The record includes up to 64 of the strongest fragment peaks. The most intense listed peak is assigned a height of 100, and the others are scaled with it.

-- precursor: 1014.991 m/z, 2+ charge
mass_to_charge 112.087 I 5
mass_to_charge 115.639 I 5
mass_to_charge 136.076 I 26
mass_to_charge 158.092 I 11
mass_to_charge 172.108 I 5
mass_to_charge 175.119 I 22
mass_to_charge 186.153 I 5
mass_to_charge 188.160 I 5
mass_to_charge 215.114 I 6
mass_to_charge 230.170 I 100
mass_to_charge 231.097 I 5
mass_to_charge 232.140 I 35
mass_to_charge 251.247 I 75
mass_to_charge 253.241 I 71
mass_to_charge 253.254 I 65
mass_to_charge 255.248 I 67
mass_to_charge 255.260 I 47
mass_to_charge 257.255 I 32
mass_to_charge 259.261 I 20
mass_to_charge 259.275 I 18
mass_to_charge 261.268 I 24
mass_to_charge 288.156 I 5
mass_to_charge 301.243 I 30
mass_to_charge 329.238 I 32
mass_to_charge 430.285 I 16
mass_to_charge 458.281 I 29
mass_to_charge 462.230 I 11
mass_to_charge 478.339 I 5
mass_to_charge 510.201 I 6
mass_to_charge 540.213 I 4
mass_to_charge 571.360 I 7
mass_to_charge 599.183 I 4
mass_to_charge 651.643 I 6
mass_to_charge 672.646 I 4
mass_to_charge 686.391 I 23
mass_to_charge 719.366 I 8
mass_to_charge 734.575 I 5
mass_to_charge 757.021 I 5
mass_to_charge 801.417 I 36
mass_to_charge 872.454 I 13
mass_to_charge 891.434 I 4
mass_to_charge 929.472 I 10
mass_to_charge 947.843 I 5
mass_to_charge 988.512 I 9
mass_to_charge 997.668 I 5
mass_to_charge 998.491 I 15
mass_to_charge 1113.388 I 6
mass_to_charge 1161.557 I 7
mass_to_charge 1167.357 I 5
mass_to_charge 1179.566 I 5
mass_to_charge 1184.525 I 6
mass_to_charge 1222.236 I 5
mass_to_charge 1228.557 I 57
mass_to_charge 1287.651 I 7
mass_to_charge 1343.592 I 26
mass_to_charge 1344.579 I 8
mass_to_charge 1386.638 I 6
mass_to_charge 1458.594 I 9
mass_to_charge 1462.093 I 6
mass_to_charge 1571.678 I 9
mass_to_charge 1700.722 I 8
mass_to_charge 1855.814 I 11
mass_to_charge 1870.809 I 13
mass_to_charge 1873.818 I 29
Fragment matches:
| m/z | ion |
|---|---|
| 112.087 | imm. R-NH3 |
| 136.076 | imm. Y |
| 158.092 | y1-NH3 |
| 175.119 | y1 |
| 215.114 | y2-NH3 |
| 230.170 | tag ion |
| 232.140 | y2 |
| 288.156 | internal SVT |
| 301.243 | a1 |
| 329.238 | b1 |
| 430.285 | a2 |
| 458.281 | b2 |
| 462.230 | y4 |
| 571.360 | b3 |
| 686.391 | b4 |
| 719.366 | y7 |
| 801.417 | b5 |
| 872.454 | b6 |
| 929.472 | b7 |
| 998.491 | b8-H2O |
| 1161.557 | b9-H2O |
| 1179.566 | b9 |
| 1228.557 | y12 |
| 1343.592 | y13 |
| 1700.722 | y16 |
ID: (tmt)-VELDDAGSYMASVTEGR (99%)
Molecular formula: C82[13C]4H138N21[15N]O32S
Share of listed intensity explained: 47%
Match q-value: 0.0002
Source protein: Obscurin-RhoGEF (MGAL_10B050380, A0A8B6D3Z8)
Protein positions: 291-307
Species: Mytilus galloprovincialis
Observed mass: 2027.967 Da
Residues whose order the peaks leave open: S8-Y9, A11-V13, T14-E15

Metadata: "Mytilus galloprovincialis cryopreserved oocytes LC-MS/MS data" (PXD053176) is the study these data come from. The sample material stems from Mytilus galloprovincialis. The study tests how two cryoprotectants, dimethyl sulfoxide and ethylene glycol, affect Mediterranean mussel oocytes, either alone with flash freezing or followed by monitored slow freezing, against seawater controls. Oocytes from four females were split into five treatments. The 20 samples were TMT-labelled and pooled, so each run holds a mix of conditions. The sample: material: oocytes; multiplexed conditions: seawater control, DMSO 1.5 M, ethylene glycol 1.5 M, each cryoprotectant with flash freezing or monitored slow freezing; fraction: 3. Proteolysis: trypsin. Measurements were performed with LTQ Orbitrap Elite as the instrument.